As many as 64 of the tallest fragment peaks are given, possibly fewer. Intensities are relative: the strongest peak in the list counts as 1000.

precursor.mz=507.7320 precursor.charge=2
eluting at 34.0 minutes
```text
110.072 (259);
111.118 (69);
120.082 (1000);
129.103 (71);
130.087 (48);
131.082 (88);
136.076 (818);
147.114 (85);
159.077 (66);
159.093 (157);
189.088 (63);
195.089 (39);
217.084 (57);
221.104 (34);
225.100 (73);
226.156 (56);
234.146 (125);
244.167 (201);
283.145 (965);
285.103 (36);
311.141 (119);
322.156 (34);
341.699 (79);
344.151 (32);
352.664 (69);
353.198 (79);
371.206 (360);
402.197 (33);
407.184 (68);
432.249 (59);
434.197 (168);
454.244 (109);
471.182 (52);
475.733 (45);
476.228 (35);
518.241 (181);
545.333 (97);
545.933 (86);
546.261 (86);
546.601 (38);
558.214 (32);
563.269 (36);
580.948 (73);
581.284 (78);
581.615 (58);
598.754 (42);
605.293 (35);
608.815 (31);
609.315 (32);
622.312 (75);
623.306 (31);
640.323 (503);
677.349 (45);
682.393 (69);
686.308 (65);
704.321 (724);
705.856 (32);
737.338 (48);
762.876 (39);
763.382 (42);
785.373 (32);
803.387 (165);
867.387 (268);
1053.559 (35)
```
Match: FYWM(ox)HSK (prob. 0.99)
Formula: C49H63N11O11S | Share of listed intensity explained: 76% | Bonds covered: 6 of 6 | Protein: Snurportin-1 (SNUPN, O95149) | Species: Homo sapiens | Neutral mass: 1013.449 Da | Order not fixed by the main ion series: none
Annotation: 120.08 immonium F; 283.15 a2; 136.08 immonium Y; 704.32 y5; 640.32 y5-CH4SO; 371.21 y3; 867.39 y6; 110.07 immonium H; 518.24 y4; 434.20 y6^2; 803.39 y6-CH4SO; 159.09 immonium W; 234.15 y2; 311.14 b2; 454.24 y4-CH4SO; 147.11 y1; 353.20 y3-H2O; 225.10 int. HS; 129.10 y1-H2O; 352.66 y5^2; 686.31 y5-H2O; 471.18 int. WM(ox)H; 130.09 y1-NH3; 475.73 precursor-CH4SO^2; 285.10 int. M(ox)H; 402.20 y6-CH4SO^2; 344.15 y5-NH3^2; 558.21 int. WM(ox)HS

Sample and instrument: Derived from Homo sapiens. Proteins were digested with trypsin. Peptide fragmentation: HCD.